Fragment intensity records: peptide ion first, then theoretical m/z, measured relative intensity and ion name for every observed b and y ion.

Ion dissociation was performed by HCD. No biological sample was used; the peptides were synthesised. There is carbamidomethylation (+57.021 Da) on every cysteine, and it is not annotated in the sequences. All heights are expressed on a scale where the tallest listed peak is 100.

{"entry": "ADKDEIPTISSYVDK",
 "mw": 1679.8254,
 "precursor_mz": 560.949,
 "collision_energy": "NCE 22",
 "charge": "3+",
 "ms2": [[147.113,2,"y1"],[187.071,1,"b2"],[262.140,3,"y2"],[315.166,1,"b3"],[336.664,3,"b6++"],[349.671,3,"y6++"],[361.208,2,"y3"],[385.190,8,"b7++"],[406.213,7,"y7++"],[430.193,2,"b4"],[435.714,9,"b8++"],[492.256,4,"b9++"],[505.264,100,"y9++"],[524.271,5,"y4"],[535.772,4,"b10++"],[559.236,19,"b5"],[611.304,13,"y5"],[672.320,57,"b6"],[698.336,52,"y6"],[747.888,2,"y13++"],[811.420,18,"y7"],[870.420,14,"b8"],[912.467,10,"y8"],[983.504,1,"b9"],[1009.520,9,"y9"]]}

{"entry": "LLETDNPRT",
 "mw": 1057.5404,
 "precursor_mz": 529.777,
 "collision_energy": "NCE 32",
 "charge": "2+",
 "ms2": [[120.066,3,"y1"],[227.175,24,"b2"],[373.219,14,"y3"],[487.262,23,"y4"],[602.289,14,"y5"],[703.337,44,"y6"],[832.380,100,"y7"],[945.464,17,"y8"]]}

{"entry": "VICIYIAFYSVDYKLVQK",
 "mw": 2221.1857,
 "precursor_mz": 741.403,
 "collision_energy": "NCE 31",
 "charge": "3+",
 "ms2": [[147.113,90,"y1"],[213.160,100,"b2"],[275.171,30,"y2"],[373.190,90,"b3"],[374.240,30,"y3"],[487.324,30,"y4"],[615.419,20,"y5"],[621.840,20,"y10++"],[695.374,40,"y11++"],[730.893,40,"y12++"],[778.482,40,"y6"],[787.435,40,"y13++"],[868.967,30,"y14++"],[893.509,60,"y7"],[992.578,20,"y8"],[1005.524,30,"y16++"],[1079.609,100,"y9"],[1242.673,50,"y10"],[1389.741,50,"y11"],[1460.778,60,"y12"]]}

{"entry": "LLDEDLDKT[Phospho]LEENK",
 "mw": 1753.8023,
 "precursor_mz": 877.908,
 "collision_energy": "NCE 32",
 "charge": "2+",
 "ms2": [[147.113,95,"y1"],[227.175,70,"b2"],[261.156,100,"y2"],[342.202,79,"b3"],[390.198,34,"y3"],[519.241,69,"y4"],[586.272,59,"b5"],[632.325,54,"y5"],[699.356,39,"b6"],[764.824,69,"y12++"],[1056.461,37,"y8"],[1169.545,35,"y9"]]}

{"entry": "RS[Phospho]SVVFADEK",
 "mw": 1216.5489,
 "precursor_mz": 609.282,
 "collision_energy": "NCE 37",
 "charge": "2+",
 "ms2": [[147.113,89,"y1"],[276.155,95,"y2"],[305.141,1,"b5++"],[324.107,23,"b2"],[378.676,1,"b6++"],[391.182,36,"y3"],[411.139,1,"b3"],[462.219,28,"y4"],[510.207,24,"b4"],[609.276,100,"b5"],[708.356,6,"y6"],[756.344,28,"b6"],[807.425,1,"y7"],[894.457,4,"y8"],[942.408,26,"b8"],[1071.451,4,"b9"]]}

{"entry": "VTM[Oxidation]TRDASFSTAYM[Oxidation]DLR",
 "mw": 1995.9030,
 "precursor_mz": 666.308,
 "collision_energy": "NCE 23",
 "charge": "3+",
 "ms2": [[175.119,10,"y1"],[201.123,13,"b2"],[288.203,26,"y2"],[357.168,18,"y5++"],[360.671,2,"b6++"],[392.687,10,"y6++"],[396.189,3,"b7++"],[403.230,8,"y3"],[439.705,10,"b8++"],[443.210,15,"y7++"],[486.726,10,"y8++"],[513.240,17,"b9++"],[550.265,29,"y4"],[556.756,11,"b10++"],[560.261,7,"y9++"],[605.308,5,"b5"],[607.280,6,"b11++"],[642.798,8,"b12++"],[713.329,100,"y5"],[784.366,58,"y6"],[791.372,11,"b7"],[825.383,6,"y14++"],[855.361,3,"b15++"],[878.404,33,"b8"],[885.413,39,"y7"],[898.901,24,"y15++"],[949.425,11,"y16++"],[972.445,39,"y8"],[1025.472,32,"b9"],[1112.504,13,"b10"],[1119.514,7,"y9"],[1206.546,2,"y10"],[1213.552,5,"b11"],[1284.589,9,"b12"]]}

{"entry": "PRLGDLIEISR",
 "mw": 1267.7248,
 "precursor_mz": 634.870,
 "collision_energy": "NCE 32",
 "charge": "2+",
 "ms2": [[175.119,49,"y1"],[254.161,38,"b2"],[262.151,10,"y2"],[326.692,1,"b6++"],[367.245,2,"b3"],[375.235,40,"y3"],[383.235,3,"b7++"],[424.267,2,"b4"],[447.756,13,"b8++"],[504.278,10,"y4"],[539.294,100,"b5"],[547.814,2,"b10++"],[586.343,13,"y10++"],[617.362,21,"y5"],[652.378,14,"b6"],[730.446,96,"y6"],[765.462,13,"b7"],[845.473,5,"y7"],[894.504,53,"b8"],[902.494,20,"y8"],[1007.588,10,"b9"],[1015.578,51,"y9"],[1094.620,11,"b10"]]}

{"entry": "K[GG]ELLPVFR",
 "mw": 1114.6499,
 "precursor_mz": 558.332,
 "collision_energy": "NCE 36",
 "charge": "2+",
 "ms2": [[175.119,14,"y1"],[322.187,6,"y2"],[372.188,9,"b2"],[421.256,4,"y3"],[485.272,13,"b3"],[518.309,100,"y4"],[598.356,5,"b4"],[631.393,41,"y5"],[744.477,92,"y6"],[873.519,47,"y7"]]}

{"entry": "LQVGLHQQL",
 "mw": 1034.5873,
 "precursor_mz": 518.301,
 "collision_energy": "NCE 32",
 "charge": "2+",
 "ms2": [[132.102,5,"y1"],[242.150,100,"b2"],[260.160,2,"y2"],[341.218,5,"b3"],[388.219,6,"y3"],[388.724,2,"b7++"],[397.730,2,"y7++"],[398.240,2,"b4"],[452.754,15,"b8++"],[461.759,1,"y8++"],[525.278,28,"y4"],[638.362,5,"y5"],[648.383,3,"b6"],[695.383,40,"y6"],[776.441,8,"b7"],[794.452,79,"y7"],[904.500,5,"b8"],[922.510,4,"y8"]]}

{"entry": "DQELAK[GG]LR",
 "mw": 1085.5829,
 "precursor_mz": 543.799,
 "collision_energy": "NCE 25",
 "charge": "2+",
 "ms2": [[175.119,11,"y1"],[244.093,70,"b2"],[288.203,22,"y2"],[357.735,2,"y5++"],[373.135,64,"b3"],[422.256,3,"y6++"],[486.219,16,"b4"],[486.285,6,"y7++"],[530.341,37,"y3"],[557.257,9,"b5"],[601.378,95,"y4"],[714.462,70,"y5"],[799.394,8,"b6"],[843.505,100,"y6"],[912.479,5,"b7"]]}

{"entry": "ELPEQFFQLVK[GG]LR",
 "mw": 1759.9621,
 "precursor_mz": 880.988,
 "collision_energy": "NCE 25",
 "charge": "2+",
 "ms2": [[175.119,4,"y1"],[243.134,2,"b2"],[288.203,5,"y2"],[530.341,12,"y3"],[597.288,2,"b5"],[629.409,7,"y4"],[646.877,2,"y9++"],[742.493,5,"y5"],[744.356,4,"b6"],[759.925,100,"y11++"],[816.467,2,"y12++"],[870.552,10,"y6"],[891.425,2,"b7"],[1017.620,13,"y7"],[1164.689,12,"y8"],[1231.636,4,"b10"],[1292.747,5,"y9"],[1473.774,2,"b11"],[1518.843,5,"y11"]]}

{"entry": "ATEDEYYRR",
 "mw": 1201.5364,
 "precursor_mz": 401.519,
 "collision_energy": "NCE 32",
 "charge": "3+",
 "ms2": [[173.092,16,"b2"],[175.119,58,"y1"],[247.645,3,"y3++"],[329.177,31,"y4++"],[331.220,2,"y2"],[393.698,91,"y5++"],[451.212,66,"y6++"],[494.283,3,"y3"],[515.733,100,"y7++"],[566.257,74,"y8++"],[657.347,3,"y4"],[786.389,2,"y5"],[901.416,2,"y6"]]}